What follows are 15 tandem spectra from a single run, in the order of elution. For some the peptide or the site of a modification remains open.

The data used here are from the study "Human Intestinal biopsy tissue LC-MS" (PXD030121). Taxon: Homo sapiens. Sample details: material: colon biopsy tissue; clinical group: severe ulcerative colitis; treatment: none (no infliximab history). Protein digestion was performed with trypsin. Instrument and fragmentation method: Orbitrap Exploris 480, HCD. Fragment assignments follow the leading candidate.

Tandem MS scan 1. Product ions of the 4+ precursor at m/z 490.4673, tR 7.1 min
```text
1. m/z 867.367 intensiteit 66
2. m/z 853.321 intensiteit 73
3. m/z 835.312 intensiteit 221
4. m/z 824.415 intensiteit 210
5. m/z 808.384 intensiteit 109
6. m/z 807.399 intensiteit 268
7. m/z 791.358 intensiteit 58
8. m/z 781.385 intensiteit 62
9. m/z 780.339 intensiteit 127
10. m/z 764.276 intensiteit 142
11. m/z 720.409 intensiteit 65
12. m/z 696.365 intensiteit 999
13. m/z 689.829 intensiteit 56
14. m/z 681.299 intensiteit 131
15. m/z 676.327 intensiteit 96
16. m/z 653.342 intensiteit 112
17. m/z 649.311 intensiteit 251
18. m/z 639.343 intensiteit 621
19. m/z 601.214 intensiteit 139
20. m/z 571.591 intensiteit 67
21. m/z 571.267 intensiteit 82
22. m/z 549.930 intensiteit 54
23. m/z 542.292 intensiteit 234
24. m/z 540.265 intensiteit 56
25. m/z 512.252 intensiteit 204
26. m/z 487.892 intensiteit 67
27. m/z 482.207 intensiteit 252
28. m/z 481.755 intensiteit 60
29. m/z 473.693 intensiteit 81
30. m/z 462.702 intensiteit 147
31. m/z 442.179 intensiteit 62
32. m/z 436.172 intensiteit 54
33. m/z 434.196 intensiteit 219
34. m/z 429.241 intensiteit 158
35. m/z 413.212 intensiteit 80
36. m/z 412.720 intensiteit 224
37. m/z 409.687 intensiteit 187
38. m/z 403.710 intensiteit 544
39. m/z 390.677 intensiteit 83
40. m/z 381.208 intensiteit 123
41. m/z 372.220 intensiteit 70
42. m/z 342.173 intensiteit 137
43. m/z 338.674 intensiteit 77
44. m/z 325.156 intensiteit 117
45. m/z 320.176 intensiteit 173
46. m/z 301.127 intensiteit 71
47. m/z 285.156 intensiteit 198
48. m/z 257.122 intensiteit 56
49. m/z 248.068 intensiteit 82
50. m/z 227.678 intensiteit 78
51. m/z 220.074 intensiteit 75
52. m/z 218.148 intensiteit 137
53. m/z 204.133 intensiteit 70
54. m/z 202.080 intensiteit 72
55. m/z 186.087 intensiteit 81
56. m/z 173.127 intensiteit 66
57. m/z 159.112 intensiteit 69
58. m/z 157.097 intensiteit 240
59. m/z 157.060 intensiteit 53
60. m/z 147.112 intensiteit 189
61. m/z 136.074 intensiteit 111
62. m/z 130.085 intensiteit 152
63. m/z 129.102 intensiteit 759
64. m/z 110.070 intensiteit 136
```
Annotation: none
Assignment: no peptide assigned

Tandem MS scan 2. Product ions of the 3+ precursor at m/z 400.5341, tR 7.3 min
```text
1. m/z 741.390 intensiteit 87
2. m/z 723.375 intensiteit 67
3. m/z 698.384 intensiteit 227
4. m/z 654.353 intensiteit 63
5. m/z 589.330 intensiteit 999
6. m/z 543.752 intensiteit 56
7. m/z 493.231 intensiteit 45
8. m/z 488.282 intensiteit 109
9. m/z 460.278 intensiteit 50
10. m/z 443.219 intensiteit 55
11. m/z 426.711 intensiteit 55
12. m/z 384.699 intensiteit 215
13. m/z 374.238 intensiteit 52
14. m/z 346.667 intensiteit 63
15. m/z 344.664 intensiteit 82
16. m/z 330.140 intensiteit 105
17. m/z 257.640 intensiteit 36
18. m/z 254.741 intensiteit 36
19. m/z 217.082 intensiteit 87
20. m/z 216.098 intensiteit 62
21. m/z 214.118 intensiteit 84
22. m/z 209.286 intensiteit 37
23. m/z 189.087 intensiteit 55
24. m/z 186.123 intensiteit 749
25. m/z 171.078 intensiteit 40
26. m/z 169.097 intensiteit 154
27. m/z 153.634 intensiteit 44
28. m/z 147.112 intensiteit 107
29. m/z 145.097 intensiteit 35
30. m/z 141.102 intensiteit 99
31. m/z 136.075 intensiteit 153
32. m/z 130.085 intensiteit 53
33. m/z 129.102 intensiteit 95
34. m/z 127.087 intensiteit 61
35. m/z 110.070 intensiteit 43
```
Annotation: 147.112 y1 +K, 460.278 y4 +LAE, 654.353 y6 +GH, 741.390 y7 +S, 493.231 y9^2 +DE, 543.752 y10^2 +T, 129.102 y1-H2O, 130.085 y1-NH3, 723.375 y7-H2O, 426.711 y8-H2O^2, 110.070 immonium H
Assignment: ITDESGHLAEK, probability 0.90

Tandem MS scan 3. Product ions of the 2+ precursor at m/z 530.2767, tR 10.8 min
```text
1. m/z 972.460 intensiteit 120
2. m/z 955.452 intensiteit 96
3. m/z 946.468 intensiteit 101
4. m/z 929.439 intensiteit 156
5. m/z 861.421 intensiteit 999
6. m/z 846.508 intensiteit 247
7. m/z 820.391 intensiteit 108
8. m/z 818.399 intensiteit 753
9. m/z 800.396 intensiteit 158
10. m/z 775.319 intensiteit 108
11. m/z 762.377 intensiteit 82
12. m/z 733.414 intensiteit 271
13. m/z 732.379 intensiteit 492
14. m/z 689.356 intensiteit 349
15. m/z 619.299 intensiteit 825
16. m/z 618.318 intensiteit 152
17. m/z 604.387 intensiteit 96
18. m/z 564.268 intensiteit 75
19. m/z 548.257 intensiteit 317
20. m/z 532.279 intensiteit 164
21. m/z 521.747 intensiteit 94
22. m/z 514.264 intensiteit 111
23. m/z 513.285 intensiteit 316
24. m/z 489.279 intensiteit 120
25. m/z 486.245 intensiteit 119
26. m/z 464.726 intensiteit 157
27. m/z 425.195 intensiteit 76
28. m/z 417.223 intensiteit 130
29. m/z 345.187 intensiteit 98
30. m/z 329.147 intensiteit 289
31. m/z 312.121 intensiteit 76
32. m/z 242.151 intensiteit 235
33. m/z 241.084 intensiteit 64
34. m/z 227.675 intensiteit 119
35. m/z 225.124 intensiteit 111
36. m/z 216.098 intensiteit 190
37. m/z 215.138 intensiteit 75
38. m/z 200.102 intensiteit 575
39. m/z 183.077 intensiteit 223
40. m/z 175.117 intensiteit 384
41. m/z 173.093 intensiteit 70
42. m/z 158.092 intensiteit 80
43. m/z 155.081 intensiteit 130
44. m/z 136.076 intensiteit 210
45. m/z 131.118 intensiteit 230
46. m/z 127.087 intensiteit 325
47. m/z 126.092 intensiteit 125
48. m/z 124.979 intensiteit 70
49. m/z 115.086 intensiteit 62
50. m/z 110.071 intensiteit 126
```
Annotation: 175.117 y1 +R, 489.279 y4 +SNL, 618.318 y5 +E, 689.356 y6 +A, 345.187 y6^2, 818.399 y7 +E, 946.468 y8 +Q, 242.151 b2 +LQ, 158.092 y1-NH3, 800.396 y7-H2O, 929.439 y8-NH3, 464.726 y8-H2O^2, 225.124 b2-NH3, 425.195 b4-NH3, 329.147 QEA internal
Assignment: LQEAESNLR, probability 0.95

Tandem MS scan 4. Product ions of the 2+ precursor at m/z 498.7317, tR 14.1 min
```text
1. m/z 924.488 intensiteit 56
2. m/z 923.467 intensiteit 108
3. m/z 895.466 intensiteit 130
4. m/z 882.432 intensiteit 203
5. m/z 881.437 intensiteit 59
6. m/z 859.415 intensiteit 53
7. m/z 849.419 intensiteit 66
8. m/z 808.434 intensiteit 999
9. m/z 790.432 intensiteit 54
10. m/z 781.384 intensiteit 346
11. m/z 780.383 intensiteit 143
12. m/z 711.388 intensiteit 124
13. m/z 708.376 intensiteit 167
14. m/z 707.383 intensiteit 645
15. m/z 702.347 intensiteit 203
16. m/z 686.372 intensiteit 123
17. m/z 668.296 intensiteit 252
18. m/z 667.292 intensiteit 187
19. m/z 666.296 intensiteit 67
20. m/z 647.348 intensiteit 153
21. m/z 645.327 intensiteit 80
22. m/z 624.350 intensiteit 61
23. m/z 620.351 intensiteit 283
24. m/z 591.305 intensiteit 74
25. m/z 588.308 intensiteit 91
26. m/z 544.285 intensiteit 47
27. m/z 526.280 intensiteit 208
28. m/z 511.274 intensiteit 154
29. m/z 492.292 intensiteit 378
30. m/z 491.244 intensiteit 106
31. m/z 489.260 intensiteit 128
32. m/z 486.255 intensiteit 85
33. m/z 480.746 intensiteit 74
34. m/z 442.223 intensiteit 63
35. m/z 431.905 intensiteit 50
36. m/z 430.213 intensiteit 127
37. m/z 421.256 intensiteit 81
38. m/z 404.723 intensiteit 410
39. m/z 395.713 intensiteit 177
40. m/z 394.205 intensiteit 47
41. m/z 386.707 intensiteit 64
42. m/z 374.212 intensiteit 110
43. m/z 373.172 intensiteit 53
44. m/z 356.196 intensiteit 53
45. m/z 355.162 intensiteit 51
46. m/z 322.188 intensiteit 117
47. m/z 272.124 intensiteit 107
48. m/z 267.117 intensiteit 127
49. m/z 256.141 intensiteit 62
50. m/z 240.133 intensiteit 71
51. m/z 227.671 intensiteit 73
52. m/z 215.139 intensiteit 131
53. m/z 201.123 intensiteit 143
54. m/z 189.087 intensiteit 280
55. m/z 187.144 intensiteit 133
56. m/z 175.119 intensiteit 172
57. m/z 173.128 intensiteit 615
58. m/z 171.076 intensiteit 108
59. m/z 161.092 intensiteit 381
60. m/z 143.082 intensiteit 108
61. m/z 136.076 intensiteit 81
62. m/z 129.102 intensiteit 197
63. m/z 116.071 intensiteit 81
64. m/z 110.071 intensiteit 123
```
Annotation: none
Assignment: no confident match
Seems to contain ions of: SILEKDPSIHQAR/3 at m/z 498.61, with 175.119 y1, 201.123 b2, 374.212 y3, 511.274 y4, 686.372 b6, 711.388 y6, 923.467 y8

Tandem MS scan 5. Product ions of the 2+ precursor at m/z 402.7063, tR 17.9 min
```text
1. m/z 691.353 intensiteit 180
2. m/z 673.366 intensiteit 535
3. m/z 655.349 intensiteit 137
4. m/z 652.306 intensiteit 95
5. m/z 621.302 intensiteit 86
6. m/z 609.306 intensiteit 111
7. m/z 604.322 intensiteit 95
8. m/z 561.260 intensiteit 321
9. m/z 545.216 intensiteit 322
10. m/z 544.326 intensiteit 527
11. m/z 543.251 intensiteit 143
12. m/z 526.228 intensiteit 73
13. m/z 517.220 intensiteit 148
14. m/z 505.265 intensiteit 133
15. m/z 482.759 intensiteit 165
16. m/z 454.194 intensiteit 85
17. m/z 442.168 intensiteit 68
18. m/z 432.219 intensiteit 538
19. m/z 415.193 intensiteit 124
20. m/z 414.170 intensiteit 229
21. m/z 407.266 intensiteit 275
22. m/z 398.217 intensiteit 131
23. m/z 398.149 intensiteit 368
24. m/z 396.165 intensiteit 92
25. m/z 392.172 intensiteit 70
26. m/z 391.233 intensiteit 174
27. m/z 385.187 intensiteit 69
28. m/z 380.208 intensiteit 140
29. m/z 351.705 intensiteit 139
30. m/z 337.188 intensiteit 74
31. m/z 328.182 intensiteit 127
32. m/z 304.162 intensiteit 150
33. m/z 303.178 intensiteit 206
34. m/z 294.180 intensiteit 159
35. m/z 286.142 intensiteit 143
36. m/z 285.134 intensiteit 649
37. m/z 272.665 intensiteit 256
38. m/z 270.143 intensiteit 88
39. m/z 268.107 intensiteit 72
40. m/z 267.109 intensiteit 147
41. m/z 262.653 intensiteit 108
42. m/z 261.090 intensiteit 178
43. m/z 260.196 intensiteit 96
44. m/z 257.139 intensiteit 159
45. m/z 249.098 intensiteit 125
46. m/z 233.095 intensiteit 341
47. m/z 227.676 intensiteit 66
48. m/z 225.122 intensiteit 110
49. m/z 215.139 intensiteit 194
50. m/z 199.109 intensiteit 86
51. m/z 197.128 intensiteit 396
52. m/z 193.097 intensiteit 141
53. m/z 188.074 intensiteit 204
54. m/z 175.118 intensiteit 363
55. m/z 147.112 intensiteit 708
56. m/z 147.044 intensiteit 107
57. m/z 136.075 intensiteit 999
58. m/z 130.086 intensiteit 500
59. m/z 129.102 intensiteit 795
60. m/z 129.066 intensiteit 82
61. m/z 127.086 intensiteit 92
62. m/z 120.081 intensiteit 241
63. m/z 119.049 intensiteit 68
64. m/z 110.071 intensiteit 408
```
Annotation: none
Assignment: unknown

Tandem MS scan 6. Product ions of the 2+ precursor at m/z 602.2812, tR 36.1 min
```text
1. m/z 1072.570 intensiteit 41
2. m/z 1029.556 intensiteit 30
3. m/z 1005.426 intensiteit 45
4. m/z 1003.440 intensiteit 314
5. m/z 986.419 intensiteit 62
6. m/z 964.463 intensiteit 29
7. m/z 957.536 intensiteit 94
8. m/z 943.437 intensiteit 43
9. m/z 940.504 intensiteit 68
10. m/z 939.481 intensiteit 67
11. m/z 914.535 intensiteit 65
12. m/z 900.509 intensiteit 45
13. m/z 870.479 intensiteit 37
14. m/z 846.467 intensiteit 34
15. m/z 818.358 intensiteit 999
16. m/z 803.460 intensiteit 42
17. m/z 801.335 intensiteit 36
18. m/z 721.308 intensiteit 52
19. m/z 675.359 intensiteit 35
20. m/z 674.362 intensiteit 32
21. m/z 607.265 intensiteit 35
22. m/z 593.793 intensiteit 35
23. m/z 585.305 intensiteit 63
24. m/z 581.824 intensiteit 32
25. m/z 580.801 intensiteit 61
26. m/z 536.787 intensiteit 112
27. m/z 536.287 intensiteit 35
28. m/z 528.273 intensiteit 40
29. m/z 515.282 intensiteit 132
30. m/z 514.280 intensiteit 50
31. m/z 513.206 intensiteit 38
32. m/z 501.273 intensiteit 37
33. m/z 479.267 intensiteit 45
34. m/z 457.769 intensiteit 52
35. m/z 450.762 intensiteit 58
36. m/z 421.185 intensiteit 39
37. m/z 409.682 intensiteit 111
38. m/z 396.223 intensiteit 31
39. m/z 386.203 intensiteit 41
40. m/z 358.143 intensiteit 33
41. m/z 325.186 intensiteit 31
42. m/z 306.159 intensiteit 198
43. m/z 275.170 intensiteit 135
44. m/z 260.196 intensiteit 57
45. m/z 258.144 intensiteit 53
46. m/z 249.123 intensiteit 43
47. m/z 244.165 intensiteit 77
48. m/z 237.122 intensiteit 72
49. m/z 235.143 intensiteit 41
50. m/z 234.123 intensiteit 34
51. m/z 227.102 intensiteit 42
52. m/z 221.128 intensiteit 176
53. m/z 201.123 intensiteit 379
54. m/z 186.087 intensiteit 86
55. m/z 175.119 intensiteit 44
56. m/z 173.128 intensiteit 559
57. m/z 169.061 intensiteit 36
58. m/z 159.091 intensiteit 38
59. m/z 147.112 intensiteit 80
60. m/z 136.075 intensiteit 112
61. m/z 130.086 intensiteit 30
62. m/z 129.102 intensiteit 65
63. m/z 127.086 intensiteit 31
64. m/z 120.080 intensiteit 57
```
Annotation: none
Assignment: none found

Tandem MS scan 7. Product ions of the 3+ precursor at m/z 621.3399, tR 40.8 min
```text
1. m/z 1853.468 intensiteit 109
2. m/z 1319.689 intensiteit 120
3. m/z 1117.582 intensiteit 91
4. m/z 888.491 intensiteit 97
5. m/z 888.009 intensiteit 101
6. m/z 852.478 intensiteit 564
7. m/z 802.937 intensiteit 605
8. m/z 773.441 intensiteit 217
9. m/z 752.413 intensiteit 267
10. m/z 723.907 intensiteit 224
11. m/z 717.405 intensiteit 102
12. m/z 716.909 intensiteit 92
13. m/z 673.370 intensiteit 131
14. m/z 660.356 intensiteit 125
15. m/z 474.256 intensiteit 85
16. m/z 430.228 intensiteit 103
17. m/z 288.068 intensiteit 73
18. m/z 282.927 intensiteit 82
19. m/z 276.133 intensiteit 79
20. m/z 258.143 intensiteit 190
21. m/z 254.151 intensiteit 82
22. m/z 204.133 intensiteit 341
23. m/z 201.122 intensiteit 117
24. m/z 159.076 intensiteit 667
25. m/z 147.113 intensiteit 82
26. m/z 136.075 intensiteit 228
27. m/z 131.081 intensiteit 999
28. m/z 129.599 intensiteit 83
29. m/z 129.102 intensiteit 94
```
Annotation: none
Assignment: unidentified

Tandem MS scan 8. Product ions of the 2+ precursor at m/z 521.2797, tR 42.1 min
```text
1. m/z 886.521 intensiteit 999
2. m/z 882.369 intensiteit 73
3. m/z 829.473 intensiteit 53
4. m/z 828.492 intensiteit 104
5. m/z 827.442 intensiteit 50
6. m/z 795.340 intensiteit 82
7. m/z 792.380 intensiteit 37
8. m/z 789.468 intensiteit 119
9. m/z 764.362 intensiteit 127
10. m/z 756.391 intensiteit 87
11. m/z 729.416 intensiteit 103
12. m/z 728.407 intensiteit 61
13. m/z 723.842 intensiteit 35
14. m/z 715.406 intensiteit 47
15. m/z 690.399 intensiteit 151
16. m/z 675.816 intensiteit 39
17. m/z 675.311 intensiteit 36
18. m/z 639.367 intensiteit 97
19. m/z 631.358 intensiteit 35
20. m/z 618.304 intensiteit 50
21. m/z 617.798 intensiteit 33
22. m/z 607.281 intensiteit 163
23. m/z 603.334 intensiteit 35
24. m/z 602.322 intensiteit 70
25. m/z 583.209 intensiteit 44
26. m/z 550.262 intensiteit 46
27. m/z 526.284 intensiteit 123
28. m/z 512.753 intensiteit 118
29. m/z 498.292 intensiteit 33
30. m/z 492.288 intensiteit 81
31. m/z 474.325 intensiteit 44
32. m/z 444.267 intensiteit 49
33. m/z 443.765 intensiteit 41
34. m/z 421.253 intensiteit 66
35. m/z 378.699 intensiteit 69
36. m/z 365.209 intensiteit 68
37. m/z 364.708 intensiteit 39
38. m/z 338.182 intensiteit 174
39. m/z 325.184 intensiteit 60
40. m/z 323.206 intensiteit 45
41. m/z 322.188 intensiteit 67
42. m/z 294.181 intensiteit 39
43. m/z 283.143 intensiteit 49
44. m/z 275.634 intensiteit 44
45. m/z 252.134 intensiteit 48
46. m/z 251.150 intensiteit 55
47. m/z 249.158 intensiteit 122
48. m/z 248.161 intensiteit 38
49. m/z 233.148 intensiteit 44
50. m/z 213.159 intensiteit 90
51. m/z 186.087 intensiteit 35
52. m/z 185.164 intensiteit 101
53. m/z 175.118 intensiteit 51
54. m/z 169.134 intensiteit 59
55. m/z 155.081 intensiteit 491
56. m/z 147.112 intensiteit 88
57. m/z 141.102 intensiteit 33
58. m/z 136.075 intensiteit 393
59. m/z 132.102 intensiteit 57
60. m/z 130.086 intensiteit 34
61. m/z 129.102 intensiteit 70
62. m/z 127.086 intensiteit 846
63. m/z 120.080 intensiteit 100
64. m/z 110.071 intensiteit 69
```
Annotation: none
Assignment: unassigned
Seems to contain ions of: HIGLVYSGMGPDYR/3 at m/z 522.26, with 175.118 y1, 251.150 b2, 338.182 y2, 421.253 b4, 550.262 y4, 607.281 y5, 795.340 y7, 827.442 b8

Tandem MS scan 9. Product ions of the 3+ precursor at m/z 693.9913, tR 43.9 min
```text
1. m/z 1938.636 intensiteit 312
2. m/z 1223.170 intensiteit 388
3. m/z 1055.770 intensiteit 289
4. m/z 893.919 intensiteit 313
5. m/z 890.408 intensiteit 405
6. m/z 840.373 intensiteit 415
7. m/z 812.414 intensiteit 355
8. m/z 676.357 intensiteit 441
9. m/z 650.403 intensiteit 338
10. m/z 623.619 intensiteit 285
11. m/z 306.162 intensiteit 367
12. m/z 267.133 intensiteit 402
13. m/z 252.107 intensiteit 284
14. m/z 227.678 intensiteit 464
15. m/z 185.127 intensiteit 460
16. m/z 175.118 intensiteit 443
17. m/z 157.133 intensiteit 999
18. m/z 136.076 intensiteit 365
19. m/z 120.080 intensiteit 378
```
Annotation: none
Assignment: unidentified

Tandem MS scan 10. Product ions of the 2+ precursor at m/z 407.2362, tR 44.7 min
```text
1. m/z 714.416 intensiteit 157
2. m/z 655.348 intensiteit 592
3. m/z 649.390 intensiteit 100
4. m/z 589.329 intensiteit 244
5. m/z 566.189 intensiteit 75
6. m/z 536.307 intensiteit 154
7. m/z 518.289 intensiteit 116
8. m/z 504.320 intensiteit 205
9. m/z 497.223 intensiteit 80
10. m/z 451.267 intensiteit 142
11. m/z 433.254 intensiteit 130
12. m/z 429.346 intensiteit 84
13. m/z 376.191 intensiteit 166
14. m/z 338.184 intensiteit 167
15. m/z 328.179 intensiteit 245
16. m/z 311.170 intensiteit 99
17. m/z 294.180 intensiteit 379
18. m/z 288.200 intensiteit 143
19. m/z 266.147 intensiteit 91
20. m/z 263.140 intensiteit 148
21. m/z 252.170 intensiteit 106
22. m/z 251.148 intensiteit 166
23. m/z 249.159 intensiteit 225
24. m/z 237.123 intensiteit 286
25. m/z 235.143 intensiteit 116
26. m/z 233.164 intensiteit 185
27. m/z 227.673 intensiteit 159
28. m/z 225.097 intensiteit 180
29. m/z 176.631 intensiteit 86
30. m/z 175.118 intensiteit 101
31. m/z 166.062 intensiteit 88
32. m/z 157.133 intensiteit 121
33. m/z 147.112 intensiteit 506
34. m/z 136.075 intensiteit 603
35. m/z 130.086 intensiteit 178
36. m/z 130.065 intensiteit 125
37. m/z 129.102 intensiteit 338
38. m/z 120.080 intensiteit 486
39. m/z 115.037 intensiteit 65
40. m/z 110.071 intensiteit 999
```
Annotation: none
Assignment: none found

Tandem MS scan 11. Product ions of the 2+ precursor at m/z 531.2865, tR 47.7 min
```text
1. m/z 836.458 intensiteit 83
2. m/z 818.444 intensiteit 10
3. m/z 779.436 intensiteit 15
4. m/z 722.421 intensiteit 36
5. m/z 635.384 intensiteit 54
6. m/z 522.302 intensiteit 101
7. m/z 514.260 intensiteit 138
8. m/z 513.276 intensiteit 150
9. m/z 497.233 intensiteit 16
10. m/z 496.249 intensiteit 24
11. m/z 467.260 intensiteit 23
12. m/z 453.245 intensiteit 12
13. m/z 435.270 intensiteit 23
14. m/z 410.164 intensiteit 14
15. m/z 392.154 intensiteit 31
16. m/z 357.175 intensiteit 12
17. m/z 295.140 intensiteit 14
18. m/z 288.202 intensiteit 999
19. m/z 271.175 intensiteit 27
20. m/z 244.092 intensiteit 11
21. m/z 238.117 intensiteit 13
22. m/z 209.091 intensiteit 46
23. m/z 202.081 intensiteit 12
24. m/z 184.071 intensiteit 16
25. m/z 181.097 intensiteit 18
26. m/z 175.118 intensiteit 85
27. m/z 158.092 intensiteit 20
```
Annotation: none
Assignment: no reliable match
Seems to contain ions of: EPGGSLSFLR/2 at m/z 531.78, with 175.118 y1, 288.202 y2, 435.270 y3, 522.302 y4, 635.384 y5, 722.421 y6, 779.436 y7, 836.458 y8

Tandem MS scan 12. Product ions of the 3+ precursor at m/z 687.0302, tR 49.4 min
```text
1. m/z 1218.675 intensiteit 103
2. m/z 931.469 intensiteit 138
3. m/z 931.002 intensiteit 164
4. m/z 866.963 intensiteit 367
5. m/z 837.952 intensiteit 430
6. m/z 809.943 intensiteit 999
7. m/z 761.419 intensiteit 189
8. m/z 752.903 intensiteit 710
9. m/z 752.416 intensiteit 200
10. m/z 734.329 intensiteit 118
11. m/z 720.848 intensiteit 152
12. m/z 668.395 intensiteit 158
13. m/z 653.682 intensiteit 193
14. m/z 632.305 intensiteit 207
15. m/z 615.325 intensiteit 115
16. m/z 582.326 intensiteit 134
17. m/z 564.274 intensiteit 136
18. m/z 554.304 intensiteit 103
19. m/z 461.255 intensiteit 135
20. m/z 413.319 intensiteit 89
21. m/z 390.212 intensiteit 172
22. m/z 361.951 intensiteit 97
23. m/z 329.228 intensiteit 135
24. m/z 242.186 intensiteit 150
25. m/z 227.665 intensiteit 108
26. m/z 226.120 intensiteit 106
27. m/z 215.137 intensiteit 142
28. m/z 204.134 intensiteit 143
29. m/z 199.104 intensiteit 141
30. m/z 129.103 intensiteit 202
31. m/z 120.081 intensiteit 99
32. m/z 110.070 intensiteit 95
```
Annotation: none
Assignment: unassigned

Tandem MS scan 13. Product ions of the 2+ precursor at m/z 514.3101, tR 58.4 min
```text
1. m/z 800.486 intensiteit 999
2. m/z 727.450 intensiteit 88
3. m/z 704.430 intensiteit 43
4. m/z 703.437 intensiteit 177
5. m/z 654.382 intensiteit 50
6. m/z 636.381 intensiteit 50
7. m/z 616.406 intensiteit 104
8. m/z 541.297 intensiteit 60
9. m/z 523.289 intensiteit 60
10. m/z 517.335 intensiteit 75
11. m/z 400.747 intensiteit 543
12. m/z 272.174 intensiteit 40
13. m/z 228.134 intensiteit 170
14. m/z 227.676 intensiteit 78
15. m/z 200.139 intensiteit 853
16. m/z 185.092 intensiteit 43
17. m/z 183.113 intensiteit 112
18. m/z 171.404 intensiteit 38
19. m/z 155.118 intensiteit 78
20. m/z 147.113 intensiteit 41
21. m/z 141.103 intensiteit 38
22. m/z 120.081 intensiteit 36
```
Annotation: 147.113 y1 +K, 517.335 y5, 616.406 y6 +V, 703.437 y7 +S, 800.486 y8 +P, 400.747 y8^2, 228.134 b2 +NL, 200.139 a2, 185.092 PS internal, 541.297 PSVSGL internal
Assignment: NLPSVSGLLK, probability 0.90

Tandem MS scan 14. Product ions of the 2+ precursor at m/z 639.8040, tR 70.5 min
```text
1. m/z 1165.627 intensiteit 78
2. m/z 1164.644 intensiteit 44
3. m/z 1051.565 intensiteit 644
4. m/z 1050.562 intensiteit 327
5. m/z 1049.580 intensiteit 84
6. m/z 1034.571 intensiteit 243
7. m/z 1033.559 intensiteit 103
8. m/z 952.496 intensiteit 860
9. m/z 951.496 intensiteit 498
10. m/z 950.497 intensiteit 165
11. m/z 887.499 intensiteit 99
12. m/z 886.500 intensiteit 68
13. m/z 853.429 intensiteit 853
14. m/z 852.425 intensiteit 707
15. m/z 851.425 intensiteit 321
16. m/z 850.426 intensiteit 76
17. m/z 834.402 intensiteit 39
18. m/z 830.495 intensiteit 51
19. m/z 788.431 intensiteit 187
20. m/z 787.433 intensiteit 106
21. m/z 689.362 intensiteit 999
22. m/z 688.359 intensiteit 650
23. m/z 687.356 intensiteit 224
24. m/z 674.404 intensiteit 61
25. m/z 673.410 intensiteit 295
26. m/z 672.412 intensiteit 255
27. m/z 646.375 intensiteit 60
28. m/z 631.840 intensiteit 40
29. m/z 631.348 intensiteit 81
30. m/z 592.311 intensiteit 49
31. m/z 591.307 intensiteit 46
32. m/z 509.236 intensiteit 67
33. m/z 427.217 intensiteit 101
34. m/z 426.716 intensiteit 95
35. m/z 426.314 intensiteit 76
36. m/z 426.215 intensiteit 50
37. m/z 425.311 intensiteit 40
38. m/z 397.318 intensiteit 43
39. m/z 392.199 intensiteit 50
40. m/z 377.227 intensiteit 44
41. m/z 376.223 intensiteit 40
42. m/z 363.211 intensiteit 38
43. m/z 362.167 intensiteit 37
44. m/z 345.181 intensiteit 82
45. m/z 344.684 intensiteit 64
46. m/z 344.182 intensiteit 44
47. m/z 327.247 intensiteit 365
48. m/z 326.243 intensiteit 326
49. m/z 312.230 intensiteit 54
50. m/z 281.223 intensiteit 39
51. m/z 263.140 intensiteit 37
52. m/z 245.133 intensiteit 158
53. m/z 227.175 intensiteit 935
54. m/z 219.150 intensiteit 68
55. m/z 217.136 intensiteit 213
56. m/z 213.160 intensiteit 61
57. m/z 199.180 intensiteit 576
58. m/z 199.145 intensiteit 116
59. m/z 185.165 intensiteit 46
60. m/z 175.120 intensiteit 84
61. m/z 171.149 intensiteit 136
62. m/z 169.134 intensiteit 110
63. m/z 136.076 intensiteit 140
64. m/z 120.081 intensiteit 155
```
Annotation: none
Assignment: unidentified

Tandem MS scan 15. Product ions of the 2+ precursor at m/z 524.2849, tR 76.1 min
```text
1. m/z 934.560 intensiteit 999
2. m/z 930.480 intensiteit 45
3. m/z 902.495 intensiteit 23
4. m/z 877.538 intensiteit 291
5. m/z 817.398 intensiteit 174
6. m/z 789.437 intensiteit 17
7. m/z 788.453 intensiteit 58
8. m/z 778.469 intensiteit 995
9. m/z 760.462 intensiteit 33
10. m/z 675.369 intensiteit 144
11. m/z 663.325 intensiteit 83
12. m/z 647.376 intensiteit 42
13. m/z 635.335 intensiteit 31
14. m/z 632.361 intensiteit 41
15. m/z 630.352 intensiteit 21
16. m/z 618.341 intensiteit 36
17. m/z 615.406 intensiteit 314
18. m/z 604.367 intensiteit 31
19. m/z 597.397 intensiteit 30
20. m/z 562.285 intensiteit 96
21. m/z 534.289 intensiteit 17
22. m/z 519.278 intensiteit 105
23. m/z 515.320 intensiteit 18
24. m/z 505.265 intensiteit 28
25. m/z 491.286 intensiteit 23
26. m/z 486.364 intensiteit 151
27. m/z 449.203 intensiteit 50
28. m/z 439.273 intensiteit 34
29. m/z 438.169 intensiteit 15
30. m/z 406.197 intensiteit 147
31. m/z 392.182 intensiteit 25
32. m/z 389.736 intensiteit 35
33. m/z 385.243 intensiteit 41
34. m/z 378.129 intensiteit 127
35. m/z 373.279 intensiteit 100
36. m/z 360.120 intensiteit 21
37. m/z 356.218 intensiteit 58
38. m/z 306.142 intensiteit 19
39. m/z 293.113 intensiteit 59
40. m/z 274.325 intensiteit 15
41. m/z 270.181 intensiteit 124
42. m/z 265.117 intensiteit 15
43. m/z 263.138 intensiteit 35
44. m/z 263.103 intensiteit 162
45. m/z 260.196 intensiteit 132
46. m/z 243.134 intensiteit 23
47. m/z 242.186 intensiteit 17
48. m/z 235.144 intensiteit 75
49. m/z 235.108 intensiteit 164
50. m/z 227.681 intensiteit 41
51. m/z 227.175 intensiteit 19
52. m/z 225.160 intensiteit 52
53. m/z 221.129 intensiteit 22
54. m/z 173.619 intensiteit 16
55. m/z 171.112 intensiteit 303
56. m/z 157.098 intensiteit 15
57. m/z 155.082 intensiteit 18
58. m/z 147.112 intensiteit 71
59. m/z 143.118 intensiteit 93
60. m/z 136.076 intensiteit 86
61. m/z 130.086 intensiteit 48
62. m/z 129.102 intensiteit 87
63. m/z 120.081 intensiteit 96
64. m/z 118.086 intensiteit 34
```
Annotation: none
Assignment: unidentified
Seems to contain ions of: LGVYELLLK/2 at m/z 524.33, with 147.112 y1, 171.112 b2, 260.196 y2, 270.181 b3, 373.279 y3, 486.364 y4, 562.285 b5, 615.406 y5, 675.369 b6, 778.469 y6, 788.453 b7, 877.538 y7, 934.560 y8